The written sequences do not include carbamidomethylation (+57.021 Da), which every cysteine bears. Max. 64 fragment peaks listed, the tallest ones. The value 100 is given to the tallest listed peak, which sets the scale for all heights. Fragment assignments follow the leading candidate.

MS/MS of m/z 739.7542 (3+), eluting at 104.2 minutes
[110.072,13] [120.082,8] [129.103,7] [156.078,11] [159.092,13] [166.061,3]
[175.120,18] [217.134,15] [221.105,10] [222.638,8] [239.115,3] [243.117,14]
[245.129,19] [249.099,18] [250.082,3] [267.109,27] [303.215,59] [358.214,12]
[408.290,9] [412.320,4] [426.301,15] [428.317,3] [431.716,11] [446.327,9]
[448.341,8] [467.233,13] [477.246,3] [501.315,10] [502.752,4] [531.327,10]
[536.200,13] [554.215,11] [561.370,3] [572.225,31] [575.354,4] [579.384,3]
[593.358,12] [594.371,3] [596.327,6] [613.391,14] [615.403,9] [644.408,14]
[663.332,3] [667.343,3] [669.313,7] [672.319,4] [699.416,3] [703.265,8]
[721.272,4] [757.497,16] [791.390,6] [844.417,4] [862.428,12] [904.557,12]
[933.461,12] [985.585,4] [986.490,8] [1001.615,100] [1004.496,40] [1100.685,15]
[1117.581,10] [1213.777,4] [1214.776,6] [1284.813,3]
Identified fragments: y1 +R (175.120), y2 +K (303.215), y4 +LD (531.327), y5 +L (644.408), y6 +L (757.497), y7 +F (904.557), y8 +P (1001.615), y8++ (501.315), y9 +V (1100.685), y10 +I (1213.777), y11 +A (1284.813), b2 +EH (267.109), b4 +PL (477.246), b5 +W (663.332), b6 +Q (791.390), b7 +A (862.428), b7++ (431.716), b8 +A (933.461), b8++ (467.233), b9 +A (1004.496), b9++ (502.752), b10 +I (1117.581), b2-H2O (249.099), b7-H2O (844.417), b9-H2O (986.490), a2 (239.115), PF-CO internal (217.134), PF internal (245.129), PFL internal (358.214), immonium H (110.072), immonium F (120.082), immonium W (159.092)
Sequence: EHPLWQAAAIVPFLLLDKR (confidence 99%)
Theoretical neutral mass: 2216.2470 Da | Error: -2.8 ppm | Protein match: Torsin-4A (TOR4A, Q9NXH8) | Position in protein: 351-369 | Protein's organism: Homo sapiens | Measured neutral mass: 2216.241 Da | Order not shown by the fragments: E1-H2, P3-L4, L16-D17

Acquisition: Sampled organism(s): Homo sapiens. Conditions of this sample: material: colon tissue; method: LC-MS/MS, Q Exactive HF. Protease: trypsin. These are HCD spectra.